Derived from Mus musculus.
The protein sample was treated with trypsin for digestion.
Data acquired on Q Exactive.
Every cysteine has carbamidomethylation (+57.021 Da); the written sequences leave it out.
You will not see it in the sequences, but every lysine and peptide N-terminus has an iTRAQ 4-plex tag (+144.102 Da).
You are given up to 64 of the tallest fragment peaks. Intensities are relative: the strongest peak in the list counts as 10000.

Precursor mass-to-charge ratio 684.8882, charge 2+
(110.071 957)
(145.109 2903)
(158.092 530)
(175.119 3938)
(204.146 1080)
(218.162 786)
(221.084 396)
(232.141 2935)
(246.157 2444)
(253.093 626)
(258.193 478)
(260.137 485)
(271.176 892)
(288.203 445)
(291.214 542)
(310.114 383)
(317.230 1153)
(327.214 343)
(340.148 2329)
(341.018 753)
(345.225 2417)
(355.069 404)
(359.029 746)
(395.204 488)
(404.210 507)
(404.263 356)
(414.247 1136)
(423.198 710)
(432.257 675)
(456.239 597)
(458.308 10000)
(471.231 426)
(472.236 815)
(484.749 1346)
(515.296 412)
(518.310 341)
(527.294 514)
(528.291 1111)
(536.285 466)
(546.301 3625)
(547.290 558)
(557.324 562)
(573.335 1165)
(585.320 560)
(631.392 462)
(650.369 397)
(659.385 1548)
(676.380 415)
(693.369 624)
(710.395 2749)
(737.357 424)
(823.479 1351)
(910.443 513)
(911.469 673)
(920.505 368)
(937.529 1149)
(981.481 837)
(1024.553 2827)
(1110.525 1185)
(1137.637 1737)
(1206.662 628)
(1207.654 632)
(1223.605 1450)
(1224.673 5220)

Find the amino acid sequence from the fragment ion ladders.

A neutral mass of 1367.762 Da follows from the precursor at m/z 684.8882 with charge 2+.

y ladder, read from the C-terminal end, beginning with water plus a proton (19.018):
y1 175.119: +156.101 = R
y2 288.203: +113.084 = L/I
y4 458.308: +170.105 = possibly A + V, or G + L/I
y5 573.335: +115.027 = D
y6 710.395: +137.060 = H
y7 823.479: +113.084 = L/I
y8 937.529: +114.050 = N
y9 1024.553: +87.024 = S
y10 1137.637: +113.084 = L/I
Gap from the last y ion to MH+: 231.13 = S with the terminal +144.10

With a proton (1.007) as the starting point, the b ladder from the N-terminus reads:
b1 232.141: +231.134 = S with the terminal +144.10
b2 345.225: +113.084 = L/I
b3 432.257: +87.032 = S
b4 546.301: +114.044 = N
b5 659.385: +113.084 = L/I
b7 911.469: +252.084 = possibly D + H

Reading, N- to C-terminus: SLSNLHD[170.105 Da]LR (unresolved stretches are given as masses). L stands for leucine or isoleucine, which have the same mass.

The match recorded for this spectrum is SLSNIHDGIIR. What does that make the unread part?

- GI: calculated 170.106, observed 170.105
Whole peptide: calculated 1367.764 Da, measured 1367.762.

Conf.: 99%
Peak assignments: immonium H at 110.071 | intact tag at 145.109 | y1-NH3 at 158.092 | y1 at 175.119 | a1 at 204.146 | b1 at 232.141 | internal HD at 253.093 | y2-NH3 at 271.176 | y2 at 288.203 | internal HDG at 310.114 | a2 at 317.230 | b2-H2O at 327.214 | b2 at 345.225 | a3 at 404.263 | b3-H2O at 414.247 | internal IHDG at 423.198 | b3 at 432.257 | b7 2+ at 456.239 | y4 at 458.308 | b8 2+ at 484.749 | b4-H2O at 528.291 | b4 at 546.301 | y5 at 573.335 | a5 at 631.392 | b5 at 659.385 | precursor-NH3 2+ at 676.380 | y6-NH3 at 693.369 | y6 at 710.395 | y7 at 823.479 | b7 at 911.469 | y8 at 937.529 | y9 at 1024.553 | y10 at 1137.637